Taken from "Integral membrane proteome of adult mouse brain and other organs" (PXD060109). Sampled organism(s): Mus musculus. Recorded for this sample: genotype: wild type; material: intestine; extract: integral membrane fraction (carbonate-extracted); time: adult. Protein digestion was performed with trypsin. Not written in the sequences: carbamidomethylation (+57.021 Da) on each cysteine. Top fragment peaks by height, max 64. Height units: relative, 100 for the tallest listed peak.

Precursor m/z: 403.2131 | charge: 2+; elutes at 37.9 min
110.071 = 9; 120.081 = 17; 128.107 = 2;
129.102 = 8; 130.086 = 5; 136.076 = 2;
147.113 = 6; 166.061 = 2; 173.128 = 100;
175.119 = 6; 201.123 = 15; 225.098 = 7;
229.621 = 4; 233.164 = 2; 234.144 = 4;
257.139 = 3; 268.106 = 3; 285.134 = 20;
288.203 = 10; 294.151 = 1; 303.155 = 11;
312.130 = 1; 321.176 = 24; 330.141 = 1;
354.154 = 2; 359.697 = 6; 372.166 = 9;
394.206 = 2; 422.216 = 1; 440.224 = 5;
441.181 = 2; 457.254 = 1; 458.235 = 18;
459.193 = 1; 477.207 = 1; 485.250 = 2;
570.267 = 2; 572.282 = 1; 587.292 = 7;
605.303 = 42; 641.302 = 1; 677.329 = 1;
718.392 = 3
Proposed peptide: SLFHSSK (very strong)
PTMs: none
Formula: C36H56N10O11
Error: -1.7 ppm
Share of listed intensity explained: 90%
Bonds covered: 6 of 6
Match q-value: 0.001
Order not shown by the fragments: none
Peak assignments:
110.071 = 9 "H immonium"; 120.081 = 17 "F immonium"; 128.107 = 2 "?";
129.102 = 8 "y1-18"; 130.086 = 5 "y1-17"; 136.076 = 2 "?";
147.113 = 6 "y1"; 166.061 = 2 "?"; 173.128 = 100 "a2";
175.119 = 6 "?"; 201.123 = 15 "b2"; 225.098 = 7 "int(HS)";
229.621 = 4 "y4^2+"; 233.164 = 2 "?"; 234.144 = 4 "y2";
257.139 = 3 "int(FH-28)"; 268.106 = 3 "?"; 285.134 = 20 "int(FH)";
288.203 = 10 "?"; 294.151 = 1 "y5-18^2+"; 303.155 = 11 "y5^2+";
312.130 = 1 "int(HSS)"; 321.176 = 24 "y3"; 330.141 = 1 "?";
354.154 = 2 "int(FHS-18)"; 359.697 = 6 "y6^2+"; 372.166 = 9 "int(FHS)";
394.206 = 2 "precursor-18^2+"; 422.216 = 1 "?"; 440.224 = 5 "y4-18";
441.181 = 2 "?"; 457.254 = 1 "a4"; 458.235 = 18 "y4";
459.193 = 1 "?"; 477.207 = 1 "?"; 485.250 = 2 "b4";
570.267 = 2 "?"; 572.282 = 1 "b5"; 587.292 = 7 "y5-18";
605.303 = 42 "y5"; 641.302 = 1 "b6-18"; 677.329 = 1 "?";
718.392 = 3 "y6"